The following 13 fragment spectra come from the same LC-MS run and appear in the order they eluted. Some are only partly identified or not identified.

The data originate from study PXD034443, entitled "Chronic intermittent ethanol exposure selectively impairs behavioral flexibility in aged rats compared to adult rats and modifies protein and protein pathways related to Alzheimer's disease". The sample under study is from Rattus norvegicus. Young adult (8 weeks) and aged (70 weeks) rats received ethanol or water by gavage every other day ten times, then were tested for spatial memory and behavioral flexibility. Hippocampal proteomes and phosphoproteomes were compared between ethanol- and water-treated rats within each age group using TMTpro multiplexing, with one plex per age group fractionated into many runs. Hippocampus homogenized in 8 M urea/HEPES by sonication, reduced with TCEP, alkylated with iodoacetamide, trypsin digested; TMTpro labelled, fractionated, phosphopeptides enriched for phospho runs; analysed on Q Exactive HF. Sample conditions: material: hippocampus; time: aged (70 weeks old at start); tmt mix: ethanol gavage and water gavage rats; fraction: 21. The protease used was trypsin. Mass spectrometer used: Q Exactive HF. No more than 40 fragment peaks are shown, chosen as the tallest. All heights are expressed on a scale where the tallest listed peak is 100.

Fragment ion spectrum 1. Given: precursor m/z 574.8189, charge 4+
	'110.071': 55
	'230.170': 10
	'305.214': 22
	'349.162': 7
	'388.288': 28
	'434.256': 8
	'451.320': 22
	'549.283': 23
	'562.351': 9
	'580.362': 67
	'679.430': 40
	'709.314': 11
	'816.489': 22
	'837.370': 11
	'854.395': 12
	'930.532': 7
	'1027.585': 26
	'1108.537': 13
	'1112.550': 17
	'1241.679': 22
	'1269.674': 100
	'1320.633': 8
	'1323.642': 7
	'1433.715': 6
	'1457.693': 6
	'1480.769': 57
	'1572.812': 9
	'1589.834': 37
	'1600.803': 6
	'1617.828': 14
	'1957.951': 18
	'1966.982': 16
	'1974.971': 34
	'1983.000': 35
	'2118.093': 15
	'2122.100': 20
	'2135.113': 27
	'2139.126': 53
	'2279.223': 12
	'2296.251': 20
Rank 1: [TMTpro]-EDC[Carbamidomethyl]QK[TMTpro]PNHVEK[TMTpro] (confident)
Calculated mass: 2295.2463 Da
Bond coverage: 10 of 10
Labelled peaks: 110.071: imm H, 305.214: cleaved tag, 349.162: internal PNH, 434.256: b_1, 451.320: y_1, 549.283: b_2, 562.351: y_2-H2O, 580.362: y_2, 679.430: y_3, 709.314: b_3, 816.489: y_4, 837.370: b_4, 930.532: y_5, 1027.585: y_6, 1241.679: a_5, 1269.674: b_5, 1480.769: b_7, 1589.834: a_8, 1600.803: b_8-NH3, 1617.828: b_8, 2296.251: prec

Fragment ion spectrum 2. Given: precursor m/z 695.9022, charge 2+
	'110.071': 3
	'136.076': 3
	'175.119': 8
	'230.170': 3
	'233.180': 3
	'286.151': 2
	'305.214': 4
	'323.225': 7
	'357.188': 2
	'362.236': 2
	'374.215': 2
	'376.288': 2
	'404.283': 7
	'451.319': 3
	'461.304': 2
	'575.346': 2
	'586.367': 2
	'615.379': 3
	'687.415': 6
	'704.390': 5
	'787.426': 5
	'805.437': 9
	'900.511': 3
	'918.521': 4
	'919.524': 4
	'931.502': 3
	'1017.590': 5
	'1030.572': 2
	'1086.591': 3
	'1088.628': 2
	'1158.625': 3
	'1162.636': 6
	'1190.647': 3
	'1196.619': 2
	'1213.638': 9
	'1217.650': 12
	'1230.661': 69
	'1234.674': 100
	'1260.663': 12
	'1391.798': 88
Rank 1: [TMTpro]-GVNETLVAQR (probable)
Calculated mass: 1389.7901 Da
Bond coverage: 9 of 9
Labelled peaks: 175.119: y_1, 286.151: y_2-NH3, 305.214: cleaved tag, 357.188: y_3-NH3, 362.236: b_1, 374.215: y_3, 461.304: b_2, 575.346: b_3, 586.367: y_5, 687.415: y_6, 704.390: b_4, 787.426: b_5-H2O, 805.437: b_5, 900.511: b_6-H2O, 918.521: b_6, 1017.590: b_7, 1088.628: b_8

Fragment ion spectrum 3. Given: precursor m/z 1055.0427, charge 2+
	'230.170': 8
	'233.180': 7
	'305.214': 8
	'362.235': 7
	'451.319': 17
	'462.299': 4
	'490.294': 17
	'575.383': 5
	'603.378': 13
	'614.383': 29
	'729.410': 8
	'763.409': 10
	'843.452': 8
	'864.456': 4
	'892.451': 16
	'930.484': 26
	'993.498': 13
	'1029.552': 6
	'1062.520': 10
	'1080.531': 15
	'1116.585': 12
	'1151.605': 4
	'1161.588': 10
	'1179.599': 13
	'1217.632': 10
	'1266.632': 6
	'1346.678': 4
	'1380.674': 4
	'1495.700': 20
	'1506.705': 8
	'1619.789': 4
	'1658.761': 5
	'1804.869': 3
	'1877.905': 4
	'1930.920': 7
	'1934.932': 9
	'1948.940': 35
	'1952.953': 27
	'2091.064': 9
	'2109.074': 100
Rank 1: [TMTpro]-GQLC[Carbamidomethyl]ETSVSNDYK[TMTpro] (confident)
Calculated mass: 2108.0705 Da
Bond coverage: 12 of 12
Labelled peaks: 305.214: cleaved tag, 362.235: b_1, 451.319: y_1, 462.299: a_2, 490.294: b_2, 575.383: a_3, 603.378: b_3, 614.383: y_2, 729.410: y_3, 763.409: b_4, 843.452: y_4, 864.456: a_5, 892.451: b_5, 930.484: y_5, 993.498: b_6, 1029.552: y_6, 1062.520: b_7-H2O, 1080.531: b_7, 1116.585: y_7, 1151.605: a_8, 1161.588: b_8-H2O, 1179.599: b_8, 1217.632: y_8, 1266.632: b_9, 1346.678: y_9, 1380.674: b_10, 1495.700: b_11, 1506.705: y_10, 1619.789: y_11, 1658.761: b_12, 2109.074: prec

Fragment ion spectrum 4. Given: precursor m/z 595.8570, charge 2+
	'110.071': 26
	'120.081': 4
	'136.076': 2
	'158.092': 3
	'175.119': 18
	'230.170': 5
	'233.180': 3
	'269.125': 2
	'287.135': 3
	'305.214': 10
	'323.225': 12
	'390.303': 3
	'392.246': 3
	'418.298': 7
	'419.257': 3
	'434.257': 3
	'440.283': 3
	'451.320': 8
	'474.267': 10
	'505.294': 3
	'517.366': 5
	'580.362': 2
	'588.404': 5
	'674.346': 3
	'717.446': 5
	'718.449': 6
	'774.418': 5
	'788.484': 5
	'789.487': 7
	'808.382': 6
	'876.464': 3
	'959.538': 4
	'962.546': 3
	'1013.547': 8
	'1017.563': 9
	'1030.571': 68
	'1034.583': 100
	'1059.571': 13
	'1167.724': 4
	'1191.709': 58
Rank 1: [TMTpro]-LVAEAVER (probable)
Calculated mass: 1189.6991 Da
Bond coverage: 6 of 7
Labelled peaks: 158.092: y_1-NH3, 175.119: y_1, 287.135: y_2-NH3, 305.214: cleaved tag, 390.303: a_1, 418.298: b_1, 474.267: y_4, 517.366: b_2, 588.404: b_3, 674.346: y_6, 717.446: b_4, 788.484: b_5

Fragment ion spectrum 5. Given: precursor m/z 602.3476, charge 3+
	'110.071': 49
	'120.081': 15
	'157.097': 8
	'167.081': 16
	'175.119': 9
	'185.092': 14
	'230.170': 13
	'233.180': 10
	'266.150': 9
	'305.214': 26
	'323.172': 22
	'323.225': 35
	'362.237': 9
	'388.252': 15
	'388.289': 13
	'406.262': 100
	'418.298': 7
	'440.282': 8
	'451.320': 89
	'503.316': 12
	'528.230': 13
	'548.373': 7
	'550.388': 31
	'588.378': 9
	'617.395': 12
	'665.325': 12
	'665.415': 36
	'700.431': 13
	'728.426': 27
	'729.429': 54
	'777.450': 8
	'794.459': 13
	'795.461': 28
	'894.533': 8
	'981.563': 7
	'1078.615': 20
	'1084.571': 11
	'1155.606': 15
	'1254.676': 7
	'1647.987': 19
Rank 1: [TMTpro]-TPPQPSVEDVK[TMTpro] (confident)
Calculated mass: 1804.0228 Da
Bond coverage: 7 of 10
Labelled peaks: 305.214: cleaved tag, 323.172: internal PPQ, 406.262: b_1, 451.320: y_1, 503.316: b_2, 528.230: internal PSVED, 550.388: y_2, 665.415: y_3, 700.431: a_4, 728.426: b_4, 794.459: y_4

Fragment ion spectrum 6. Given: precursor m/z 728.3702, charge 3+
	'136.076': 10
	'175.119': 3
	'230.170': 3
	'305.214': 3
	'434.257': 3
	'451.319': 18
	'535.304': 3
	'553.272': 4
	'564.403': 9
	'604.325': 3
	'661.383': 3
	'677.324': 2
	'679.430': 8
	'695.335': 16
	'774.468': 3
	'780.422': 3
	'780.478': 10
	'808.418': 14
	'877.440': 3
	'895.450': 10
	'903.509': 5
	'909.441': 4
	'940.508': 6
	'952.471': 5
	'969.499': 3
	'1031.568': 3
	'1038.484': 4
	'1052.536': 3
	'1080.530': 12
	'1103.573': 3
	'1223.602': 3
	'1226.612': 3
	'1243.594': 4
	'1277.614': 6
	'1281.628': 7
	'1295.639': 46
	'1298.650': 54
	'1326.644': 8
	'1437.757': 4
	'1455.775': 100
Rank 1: [TMTpro]-ETC[Carbamidomethyl]LSGQYC[Carbamidomethyl]TDIK[TMTpro] (confident)
Calculated mass: 2182.0895 Da
Bond coverage: 12 of 12
Labelled peaks: 136.076: imm Y, 305.214: cleaved tag, 434.257: b_1, 451.319: y_1, 535.304: b_2, 564.403: y_2, 677.324: b_3-H2O, 679.430: y_3, 695.335: b_3, 780.422: a_4, 780.478: y_4, 808.418: b_4, 877.440: b_5-H2O, 895.450: b_5, 940.508: y_5, 952.471: b_6, 1052.536: a_7, 1080.530: b_7, 1103.573: y_6, 1243.594: b_8

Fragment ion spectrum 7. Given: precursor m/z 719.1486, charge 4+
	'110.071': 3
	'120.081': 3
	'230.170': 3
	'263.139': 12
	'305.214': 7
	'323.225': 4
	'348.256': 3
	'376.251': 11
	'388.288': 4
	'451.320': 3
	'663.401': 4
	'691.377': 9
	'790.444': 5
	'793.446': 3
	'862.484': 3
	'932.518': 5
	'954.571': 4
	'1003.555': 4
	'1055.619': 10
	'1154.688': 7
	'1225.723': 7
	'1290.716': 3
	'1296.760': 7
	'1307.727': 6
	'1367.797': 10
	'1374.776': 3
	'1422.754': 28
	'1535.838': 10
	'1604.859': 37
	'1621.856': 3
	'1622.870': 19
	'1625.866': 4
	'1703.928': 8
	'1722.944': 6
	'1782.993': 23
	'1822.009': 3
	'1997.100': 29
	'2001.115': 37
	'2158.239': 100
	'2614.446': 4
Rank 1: [TMTpro]-HK[TMTpro]DTTDDLSVVETK[TMTpro]EPF (possible)
Labelled peaks: 110.071: imm H, 120.081: imm F, 263.139: y_2, 305.214: cleaved tag, 1604.859: b_9-NH3, 1621.856: b_9, 1703.928: b_10-NH3

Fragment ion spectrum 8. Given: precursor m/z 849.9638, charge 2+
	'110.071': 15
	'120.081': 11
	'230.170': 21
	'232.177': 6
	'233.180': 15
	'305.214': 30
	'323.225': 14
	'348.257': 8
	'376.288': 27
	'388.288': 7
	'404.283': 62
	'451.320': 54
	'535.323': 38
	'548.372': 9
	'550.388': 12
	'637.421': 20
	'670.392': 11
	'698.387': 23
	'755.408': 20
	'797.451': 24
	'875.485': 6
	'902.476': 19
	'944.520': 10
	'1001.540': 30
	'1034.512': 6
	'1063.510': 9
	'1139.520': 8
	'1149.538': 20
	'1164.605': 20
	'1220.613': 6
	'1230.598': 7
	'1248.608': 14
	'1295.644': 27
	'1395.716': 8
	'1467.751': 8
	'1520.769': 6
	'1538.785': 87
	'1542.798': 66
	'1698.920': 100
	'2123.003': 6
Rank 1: [TMTpro]-VMYGFC[Carbamidomethyl]SVK[TMTpro] (confident)
Calculated mass: 1697.9130 Da
Bond coverage: 8 of 8
Labelled peaks: 120.081: imm F, 305.214: cleaved tag, 376.288: a_1, 404.283: b_1, 451.320: y_1, 535.323: b_2, 550.388: y_2, 637.421: y_3, 670.392: a_3, 698.387: b_3, 755.408: b_4, 797.451: y_4, 902.476: b_5, 944.520: y_5, 1001.540: y_6, 1149.538: b_7, 1164.605: y_7, 1220.613: a_8, 1230.598: b_8-H2O, 1248.608: b_8, 1295.644: y_8, 1698.920: prec

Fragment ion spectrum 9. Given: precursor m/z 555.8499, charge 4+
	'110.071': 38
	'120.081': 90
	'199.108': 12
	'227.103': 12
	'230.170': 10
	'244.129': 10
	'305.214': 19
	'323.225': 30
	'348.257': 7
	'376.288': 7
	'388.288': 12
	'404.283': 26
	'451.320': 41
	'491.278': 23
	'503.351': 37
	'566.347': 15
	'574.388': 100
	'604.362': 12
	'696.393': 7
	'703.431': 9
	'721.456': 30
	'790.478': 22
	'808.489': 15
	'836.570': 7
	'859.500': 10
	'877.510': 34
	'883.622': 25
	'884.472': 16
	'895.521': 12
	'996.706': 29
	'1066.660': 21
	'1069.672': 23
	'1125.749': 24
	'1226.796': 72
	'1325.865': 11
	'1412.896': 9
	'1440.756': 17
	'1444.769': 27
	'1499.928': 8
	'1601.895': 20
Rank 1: [TMTpro]-VVAFSSVTELK[TMTpro]K[TMTpro] (confident)
Calculated mass: 2219.3711 Da
Bond coverage: 11 of 11
Labelled peaks: 120.081: imm F, 305.214: cleaved tag, 376.288: a_1, 404.283: b_1, 451.320: y_1, 503.351: b_2, 574.388: b_3, 721.456: b_4, 790.478: b_5-H2O, 808.489: b_5, 877.510: b_6-H2O, 883.622: y_2, 895.521: b_6, 996.706: y_3, 1125.749: y_4, 1226.796: y_5, 1325.865: y_6, 1412.896: y_7, 1499.928: y_8

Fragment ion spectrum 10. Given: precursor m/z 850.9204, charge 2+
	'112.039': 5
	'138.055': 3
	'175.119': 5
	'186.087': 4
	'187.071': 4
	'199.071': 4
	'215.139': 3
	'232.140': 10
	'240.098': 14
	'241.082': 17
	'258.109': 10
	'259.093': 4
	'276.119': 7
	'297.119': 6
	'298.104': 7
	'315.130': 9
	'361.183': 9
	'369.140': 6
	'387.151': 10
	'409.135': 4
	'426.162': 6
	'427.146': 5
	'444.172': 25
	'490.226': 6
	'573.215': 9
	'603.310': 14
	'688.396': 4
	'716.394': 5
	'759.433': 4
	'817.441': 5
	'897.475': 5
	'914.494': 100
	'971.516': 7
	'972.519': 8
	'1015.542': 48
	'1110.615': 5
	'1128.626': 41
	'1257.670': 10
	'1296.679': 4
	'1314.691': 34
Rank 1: [Acetyl]-SEQGELTPTILEEGR (confident)
Calculated mass: 1699.8265 Da
Bond coverage: 13 of 14
Labelled peaks: 175.119: y_1, 186.087: internal QG, 187.071: internal GE, 215.139: internal LT, 232.140: y_2, 240.098: internal EQ-H2O, 241.082: b_2-H2O, 258.109: internal EQ, 259.093: b_2, 297.119: internal EQG-H2O, 315.130: internal EQG, 361.183: y_3, 369.140: b_3-H2O, 387.151: b_3, 426.162: b_4-H2O, 427.146: b_4-NH3, 444.172: b_4, 490.226: y_4, 573.215: b_5, 603.310: y_5, 716.394: y_6, 817.441: y_7, 897.475: y_8-NH3, 914.494: y_8, 1015.542: y_9, 1110.615: y_10-H2O, 1128.626: y_10, 1257.670: y_11, 1296.679: y_12-H2O, 1314.691: y_12

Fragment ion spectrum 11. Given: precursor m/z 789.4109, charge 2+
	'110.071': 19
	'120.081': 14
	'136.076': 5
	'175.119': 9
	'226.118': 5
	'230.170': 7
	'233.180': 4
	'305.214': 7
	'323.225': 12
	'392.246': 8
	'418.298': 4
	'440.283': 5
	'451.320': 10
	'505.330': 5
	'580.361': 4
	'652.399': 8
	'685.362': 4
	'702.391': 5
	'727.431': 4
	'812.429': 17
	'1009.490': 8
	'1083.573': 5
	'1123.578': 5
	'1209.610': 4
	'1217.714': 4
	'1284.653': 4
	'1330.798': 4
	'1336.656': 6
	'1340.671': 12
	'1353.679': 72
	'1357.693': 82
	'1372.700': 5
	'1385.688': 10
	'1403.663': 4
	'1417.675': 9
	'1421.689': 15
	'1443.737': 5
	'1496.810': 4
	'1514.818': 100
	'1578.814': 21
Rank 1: [TMTpro]-SIFC[Carbamidomethyl]PLM[Oxidation]SFR (probable)
Calculated mass: 1576.8066 Da
Bond coverage: 5 of 9
Labelled peaks: 120.081: imm F, 175.119: y_1, 305.214: cleaved tag, 392.246: b_1, 505.330: b_2, 652.399: b_3, 702.391: y_6-CH4SO, 812.429: b_4, 1009.490: y_8-CH4SO, 1385.688: b_9-H2O

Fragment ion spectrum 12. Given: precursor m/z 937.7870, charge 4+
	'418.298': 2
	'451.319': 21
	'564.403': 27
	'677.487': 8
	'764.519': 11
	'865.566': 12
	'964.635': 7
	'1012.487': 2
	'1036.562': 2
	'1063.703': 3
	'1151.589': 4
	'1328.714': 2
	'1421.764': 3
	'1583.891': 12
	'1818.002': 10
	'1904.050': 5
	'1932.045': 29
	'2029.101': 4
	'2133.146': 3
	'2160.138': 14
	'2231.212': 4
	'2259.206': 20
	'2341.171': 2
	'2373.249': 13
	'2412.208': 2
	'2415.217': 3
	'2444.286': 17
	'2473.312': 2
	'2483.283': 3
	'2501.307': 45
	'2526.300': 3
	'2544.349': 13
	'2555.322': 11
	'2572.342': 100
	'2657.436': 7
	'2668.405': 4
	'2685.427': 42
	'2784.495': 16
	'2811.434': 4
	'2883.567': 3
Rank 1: [TMTpro]-LFLNEDDK[TMTpro]PHNPMVNAGAIVVTSLIK[TMTpro] (confident)
Calculated mass: 3747.1215 Da
Bond coverage: 20 of 25
Labelled peaks: 418.298: b_1, 451.319: y_1, 564.403: y_2, 677.487: y_3, 764.519: y_4, 865.566: y_5, 964.635: y_6, 1036.562: b_6, 1063.703: y_7, 1151.589: b_7, 1583.891: b_8, 1818.002: b_10, 1904.050: a_11, 1932.045: b_11, 2029.101: b_12, 2160.138: b_13, 2231.212: a_14, 2259.206: b_14, 2373.249: b_15, 2444.286: b_16, 2473.312: a_17, 2483.283: b_17-H2O, 2501.307: b_17, 2544.349: a_18, 2555.322: b_18-NH3, 2572.342: b_18, 2657.436: a_19, 2668.405: b_19-NH3, 2685.427: b_19, 2784.495: b_20, 2883.567: b_21

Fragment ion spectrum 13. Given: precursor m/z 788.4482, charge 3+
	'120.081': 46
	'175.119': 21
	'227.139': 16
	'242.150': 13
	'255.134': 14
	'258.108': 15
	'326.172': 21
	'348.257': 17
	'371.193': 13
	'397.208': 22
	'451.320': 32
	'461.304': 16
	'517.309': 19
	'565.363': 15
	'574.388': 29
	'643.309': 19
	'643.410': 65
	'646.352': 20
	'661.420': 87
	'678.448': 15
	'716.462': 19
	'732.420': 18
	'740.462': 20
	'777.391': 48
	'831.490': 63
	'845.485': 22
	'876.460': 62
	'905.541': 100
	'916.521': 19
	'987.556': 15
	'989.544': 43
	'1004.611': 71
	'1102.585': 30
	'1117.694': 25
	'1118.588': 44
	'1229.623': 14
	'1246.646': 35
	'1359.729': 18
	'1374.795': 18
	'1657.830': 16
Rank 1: [TMTpro]-GVLSPFVLQEIVMETLQR (confident)
Calculated mass: 2362.3255 Da
Bond coverage: 13 of 17
Labelled peaks: 120.081: imm F, 175.119: y_1, 242.150: internal LQ, 258.108: internal QE, 371.193: internal LQE, 461.304: b_2, 517.309: y_4, 574.388: b_3, 643.410: b_4-H2O, 646.352: y_5, 661.420: b_4, 740.462: b_5-H2O, 777.391: y_6, 876.460: y_7, 905.541: b_6, 989.544: y_8, 1004.611: b_7, 1117.694: b_8, 1118.588: y_9, 1229.623: y_10-NH3, 1246.646: y_10, 1359.729: y_11, 1374.795: b_10